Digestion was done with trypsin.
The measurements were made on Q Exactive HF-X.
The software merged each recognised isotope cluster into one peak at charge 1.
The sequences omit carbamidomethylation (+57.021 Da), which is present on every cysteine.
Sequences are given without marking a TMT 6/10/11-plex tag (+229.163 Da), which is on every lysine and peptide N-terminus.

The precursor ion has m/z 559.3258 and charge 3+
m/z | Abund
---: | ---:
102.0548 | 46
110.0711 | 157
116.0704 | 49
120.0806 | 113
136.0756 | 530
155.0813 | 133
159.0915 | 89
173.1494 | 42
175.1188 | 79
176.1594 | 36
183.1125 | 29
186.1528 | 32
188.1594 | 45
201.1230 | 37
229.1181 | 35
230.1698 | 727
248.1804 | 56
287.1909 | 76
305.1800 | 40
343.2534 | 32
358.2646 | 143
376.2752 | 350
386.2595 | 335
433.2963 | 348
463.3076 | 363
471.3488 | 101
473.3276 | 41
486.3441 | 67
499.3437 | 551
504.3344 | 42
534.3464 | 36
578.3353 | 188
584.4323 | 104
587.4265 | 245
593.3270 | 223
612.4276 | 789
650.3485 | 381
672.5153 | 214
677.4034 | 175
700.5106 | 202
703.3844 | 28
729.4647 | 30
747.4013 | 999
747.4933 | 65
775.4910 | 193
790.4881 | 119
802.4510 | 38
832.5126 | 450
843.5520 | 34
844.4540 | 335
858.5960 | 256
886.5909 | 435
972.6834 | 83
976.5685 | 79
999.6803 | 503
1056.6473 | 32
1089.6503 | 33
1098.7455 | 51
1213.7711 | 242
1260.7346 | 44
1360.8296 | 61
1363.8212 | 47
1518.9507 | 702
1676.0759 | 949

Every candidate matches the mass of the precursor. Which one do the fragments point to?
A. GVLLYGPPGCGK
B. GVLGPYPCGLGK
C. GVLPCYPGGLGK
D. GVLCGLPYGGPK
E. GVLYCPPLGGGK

Answer A: GVLLYGPPGCGK. Number of matched b and y ions: 12 for A, 5 for B, 5 for C, 5 for D and 5 for E.

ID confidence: 99%
Peaks accounted for: 376.2752 y1; 433.2963 y2; 593.3270 y3; 650.3485 y4; 747.4013 y5; 844.4540 y6; 287.1909 b1; 386.2595 b2; 499.3437 b3; 612.4276 b4; 775.4910 b5; 832.5126 b6; 358.2646 a2; 471.3488 a3; 584.4323 a4; 747.4933 a5; 155.0813 int(GP); 136.0756 immonium Y; 230.1698 cleaved tag